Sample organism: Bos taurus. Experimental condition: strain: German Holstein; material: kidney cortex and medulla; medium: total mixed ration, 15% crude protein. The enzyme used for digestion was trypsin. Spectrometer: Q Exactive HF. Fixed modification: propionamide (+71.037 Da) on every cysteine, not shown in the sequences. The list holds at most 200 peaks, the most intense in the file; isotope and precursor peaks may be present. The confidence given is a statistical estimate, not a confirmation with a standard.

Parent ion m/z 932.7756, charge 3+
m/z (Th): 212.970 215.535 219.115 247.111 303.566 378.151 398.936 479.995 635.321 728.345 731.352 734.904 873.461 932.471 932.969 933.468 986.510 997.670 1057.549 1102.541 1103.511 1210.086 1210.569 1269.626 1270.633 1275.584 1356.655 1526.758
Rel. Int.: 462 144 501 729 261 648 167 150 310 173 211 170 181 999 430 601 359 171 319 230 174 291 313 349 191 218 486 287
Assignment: M[Oxidation]VMPSWFDLM[Oxidation]GLSPDAPEDEAGIKK
Reliability: strong, 90%
Close rivals: none
Chemical formula: C123H190N28O40S3; Precursor mass error: +6.9 ppm; Intensity explained: 49%; Bond coverage: 7 of 24; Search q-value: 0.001; Protein: palmitoyl-protein hydrolase (LYPLA2, A0AAA9S0E0); Protein's organism: Bos taurus
Marked peaks:
a2+ 219.115
b2+ 247.111
b3+ 378.151
y12++ 635.321
y9+ 986.510
y10+ 1057.549
y22++ 1210.086
y12+ 1269.626
y12+ isotope 1270.633
y23++ 1275.584
y13+ 1356.655
y15+ 1526.758